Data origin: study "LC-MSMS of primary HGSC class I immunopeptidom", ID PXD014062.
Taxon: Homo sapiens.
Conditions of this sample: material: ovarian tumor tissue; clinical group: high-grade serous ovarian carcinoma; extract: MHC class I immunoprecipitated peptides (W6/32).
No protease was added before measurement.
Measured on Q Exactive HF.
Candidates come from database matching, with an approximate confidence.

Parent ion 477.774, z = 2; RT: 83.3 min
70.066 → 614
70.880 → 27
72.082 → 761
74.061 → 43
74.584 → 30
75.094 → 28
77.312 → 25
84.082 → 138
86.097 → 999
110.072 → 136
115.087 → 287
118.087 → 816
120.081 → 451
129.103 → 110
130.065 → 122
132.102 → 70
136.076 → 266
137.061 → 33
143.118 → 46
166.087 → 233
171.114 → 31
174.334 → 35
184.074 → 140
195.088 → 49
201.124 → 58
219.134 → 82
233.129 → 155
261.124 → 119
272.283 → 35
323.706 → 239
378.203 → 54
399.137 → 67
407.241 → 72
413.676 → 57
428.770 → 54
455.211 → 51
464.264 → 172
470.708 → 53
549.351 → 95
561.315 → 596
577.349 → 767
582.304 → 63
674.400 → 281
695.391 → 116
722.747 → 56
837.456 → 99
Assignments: immonium P (70.07) | immonium V (72.08) | immonium L/I (86.10) | immonium H (110.07) | y1 (118.09) | immonium Y (136.08) | a2 (143.12) | b2 (171.11) | int(HG) (195.09) | int(PY-CO) (233.13) | int(PY) (261.12) | y3 (378.20) | b4 (407.24) | b5 (464.26) | a6 (549.35) | b6 (577.35) | b7 (674.40) | b8 (837.46)
Candidates:
* GLVHGLPYV	probable
* IHNVLPYV	unlikely
Formula: C46H71N11O11; Monoisotopic mass: 953.5335 Da; Matched intensity: 63%; Cleavages seen: 6 of 8; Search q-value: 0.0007; Protein match: Ceramide glucosyltransferase (UGCG, Q16739); Residues: 166-174; Organism: Homo sapiens; Neutral mass: 953.533 Da; Residues the ladder does not order: G1-L2, V3-H4